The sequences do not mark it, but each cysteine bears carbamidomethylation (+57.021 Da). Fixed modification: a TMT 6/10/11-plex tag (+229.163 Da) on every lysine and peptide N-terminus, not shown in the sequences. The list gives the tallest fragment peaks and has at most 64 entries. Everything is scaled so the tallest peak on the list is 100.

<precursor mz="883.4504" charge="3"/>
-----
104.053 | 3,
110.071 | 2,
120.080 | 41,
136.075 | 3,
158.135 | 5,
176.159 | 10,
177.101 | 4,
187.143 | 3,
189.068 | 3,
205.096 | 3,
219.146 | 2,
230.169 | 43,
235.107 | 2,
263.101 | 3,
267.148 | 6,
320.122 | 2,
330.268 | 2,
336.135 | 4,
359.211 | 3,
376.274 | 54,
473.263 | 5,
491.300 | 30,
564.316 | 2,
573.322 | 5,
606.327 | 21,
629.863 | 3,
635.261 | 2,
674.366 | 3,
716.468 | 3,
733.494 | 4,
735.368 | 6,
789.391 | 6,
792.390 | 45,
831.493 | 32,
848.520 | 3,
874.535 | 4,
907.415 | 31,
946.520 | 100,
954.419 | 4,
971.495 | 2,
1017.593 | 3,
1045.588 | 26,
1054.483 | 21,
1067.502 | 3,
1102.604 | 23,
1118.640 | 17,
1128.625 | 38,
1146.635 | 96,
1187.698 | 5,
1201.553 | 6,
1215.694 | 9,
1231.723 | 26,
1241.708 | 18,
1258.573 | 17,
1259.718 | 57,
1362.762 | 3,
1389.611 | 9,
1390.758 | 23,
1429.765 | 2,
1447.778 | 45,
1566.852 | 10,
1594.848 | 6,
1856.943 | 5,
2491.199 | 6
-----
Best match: EKDDVTIMGFFDGEDDK
ID confidence: almost certain, 99%
Calculated mass: 2647.3296 Da
Bond coverage: 16 of 16
Protein match: Protein disulfide-isomerase (NEMVEDRAFT_v1g193399, A7STM8)
Taxon: Nematostella vectensis
Observed mass: 2647.329 Da
Ion assignments: 376.274 y1, 491.300 y2, 606.327 y3, 735.368 y4, 792.390 y5, 907.415 y6, 1054.483 y7, 1201.553 y8, 1258.573 y9, 1389.611 y10, 359.211 b1, 716.468 b2, 831.493 b3, 946.520 b4, 1045.588 b5, 1146.635 b6, 1259.718 b7, 1390.758 b8, 1447.778 b9, 1594.848 b10, 1856.943 b12, 1128.625 b6-H2O, 1241.708 b7-H2O, 1429.765 b9-H2O, 1017.593 a5, 1118.640 a6, 1231.723 a7, 1362.762 a8, 1566.852 a10, 177.101 int. GF-CO, 189.068 int. MG, 205.096 int. GF, 235.107 int. FD-CO, 263.101 int. FD, 320.122 int. FDG, 336.135 int. MGF, 104.053 M immonium, 120.080 F immonium, 230.169 whole tag

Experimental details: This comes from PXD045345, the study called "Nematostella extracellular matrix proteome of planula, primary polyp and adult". organism=Nematostella vectensis. enzyme=trypsin. Mass spectrometer: Q Exactive.